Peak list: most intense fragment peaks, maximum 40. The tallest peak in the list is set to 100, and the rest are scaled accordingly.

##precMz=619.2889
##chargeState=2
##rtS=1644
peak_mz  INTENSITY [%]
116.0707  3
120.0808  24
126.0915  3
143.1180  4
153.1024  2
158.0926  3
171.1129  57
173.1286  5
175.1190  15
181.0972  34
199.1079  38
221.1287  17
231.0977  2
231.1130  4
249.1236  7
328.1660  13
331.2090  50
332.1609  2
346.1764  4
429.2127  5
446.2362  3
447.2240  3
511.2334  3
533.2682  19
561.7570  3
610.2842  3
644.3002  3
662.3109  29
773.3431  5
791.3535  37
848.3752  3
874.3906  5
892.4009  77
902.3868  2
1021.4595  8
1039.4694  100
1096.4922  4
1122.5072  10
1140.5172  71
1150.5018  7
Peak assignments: y1 = 175.1190, y3 = 331.2090, y4 = 446.2362, y5 = 533.2682, y6 = 662.3109, y7 = 791.3535, y8 = 892.4009, y9 = 1039.4694, y10 = 1140.5172, b2 = 199.1079, b3 = 346.1764, b4 = 447.2240, y1-NH3 = 158.0926, y6-H2O = 644.3002, y7-H2O = 773.3431, y8-H2O = 874.3906, y9-H2O = 1021.4595, y9-H2O²⁺ = 511.2334, y10-H2O = 1122.5072, y10-H2O²⁺ = 561.7570, b2-H2O = 181.0972, b3-H2O = 328.1660, b4-H2O = 429.2127, a2 = 171.1129, p-H2O²⁺ = 610.2842, internal-TF-CO = 221.1287, internal-TE = 231.0977, internal-TF-H2O = 231.1130, internal-TF = 249.1236, immonium F = 120.0808
Peptide: PTFTEESDGVR
Estimated confidence: 99%
Modifications: none
Formula: C52H80N14O21
Calculated mass: 1236.5622 Da
Precursor mass error: +0.8 ppm
Share of listed intensity explained: 95%
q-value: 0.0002
Peptide ends: one end was not made by the enzyme
Order not fixed by the main ion series: G9-V10

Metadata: Protease: trypsin. Method used for fragmentation: HCD.